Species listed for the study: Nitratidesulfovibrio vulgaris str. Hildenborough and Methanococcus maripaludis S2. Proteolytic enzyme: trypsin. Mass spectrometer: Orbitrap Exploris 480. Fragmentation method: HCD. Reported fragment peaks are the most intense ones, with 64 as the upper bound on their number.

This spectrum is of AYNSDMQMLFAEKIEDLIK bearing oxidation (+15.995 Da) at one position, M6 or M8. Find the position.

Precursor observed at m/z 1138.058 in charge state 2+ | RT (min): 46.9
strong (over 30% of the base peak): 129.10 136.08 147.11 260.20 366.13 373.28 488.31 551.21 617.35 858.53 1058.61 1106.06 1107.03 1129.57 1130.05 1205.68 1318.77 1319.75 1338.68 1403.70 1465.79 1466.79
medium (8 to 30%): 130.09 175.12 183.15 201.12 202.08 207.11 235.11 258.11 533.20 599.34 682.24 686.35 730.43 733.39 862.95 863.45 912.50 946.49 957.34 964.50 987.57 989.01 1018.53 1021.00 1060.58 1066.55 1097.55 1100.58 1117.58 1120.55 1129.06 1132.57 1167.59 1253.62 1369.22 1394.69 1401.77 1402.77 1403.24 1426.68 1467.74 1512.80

The location is M8: AYNSDMQM[+15.9949]LFAEKIEDLIK. Placement on M8 fits b6 at 682.24 and y12 at 1465.79; placement on M6 does not.

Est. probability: 95%
Peak assignments:
ion	m/z
y1 +K	147.11
y2 +I	260.20
y3 +L	373.28
y4 +D	488.31
y5 +E	617.35
y6 +I	730.43
y7 +K	858.53
y8 +E	987.57
y9 +A	1058.61
y10 +F	1205.68
y11 +L	1318.77
y12 +M[+15.9949]	1465.79
y14²⁺ +MQ	862.95
y17²⁺ +NSD	1021.00
b2 +AY	235.11
b5 +NSD	551.21
b6 +M	682.24
b8 +QM[+15.9949]	957.34
y1-H2O	129.10
y1-NH3	130.09
y5-H2O	599.34
y17-CH4SO²⁺	989.01
b5-H2O	533.20
a2	207.11
prec-CH4SO²⁺	1106.06
prec-H2O²⁺	1129.06
NS internal	202.08
imm(Y)	136.08
y14²⁺ M+1	863.45
y12 M+1	1466.79